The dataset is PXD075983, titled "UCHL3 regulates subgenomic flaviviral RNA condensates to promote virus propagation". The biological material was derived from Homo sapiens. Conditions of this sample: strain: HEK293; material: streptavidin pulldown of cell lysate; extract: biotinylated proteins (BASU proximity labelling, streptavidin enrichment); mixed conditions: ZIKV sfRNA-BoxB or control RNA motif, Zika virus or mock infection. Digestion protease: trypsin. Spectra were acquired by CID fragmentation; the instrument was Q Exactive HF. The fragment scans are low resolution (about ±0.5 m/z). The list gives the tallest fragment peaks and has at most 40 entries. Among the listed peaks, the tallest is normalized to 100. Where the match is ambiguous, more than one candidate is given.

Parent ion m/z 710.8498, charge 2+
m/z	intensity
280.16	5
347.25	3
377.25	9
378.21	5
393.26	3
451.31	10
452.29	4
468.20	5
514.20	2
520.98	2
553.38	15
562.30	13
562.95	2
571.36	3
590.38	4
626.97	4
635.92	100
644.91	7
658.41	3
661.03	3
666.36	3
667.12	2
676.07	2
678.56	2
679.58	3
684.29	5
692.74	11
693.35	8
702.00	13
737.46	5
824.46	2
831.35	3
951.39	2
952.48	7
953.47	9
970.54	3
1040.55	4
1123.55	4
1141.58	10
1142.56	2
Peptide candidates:
1. [+304.2071]-DGIFSESTFN [99%]
Modifications: a TMTpro tag on the N-terminus
Molecular formula: C57[13C]7H94N12[15N]2O22
Monoisotopic mass: 1419.6843 Da
Mass error: +0.6 ppm
Intensity explained: 34%
Backbone bonds with an ion: 6 of 9
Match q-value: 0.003
Protein's organism: Homo sapiens
Measured neutral mass: 1419.685 Da
Cleavage: one end was not made by the enzyme
Order not fixed by the main ion series: D1-I3, F9-N10
Marked peaks: 280.16 y2, 468.20 y4, 684.29 y6, 831.35 y7, 590.38 b3, 737.46 b4, 824.46 b5, 953.47 b6, 1040.55 b7, 1141.58 b8, 451.31 y4-NH3, 666.36 y6-H2O, 1123.55 b8-H2O, 562.30 a3, 702.00 p-H2O^2, 452.29 y4-NH3 M+1, 1142.56 b8 M+1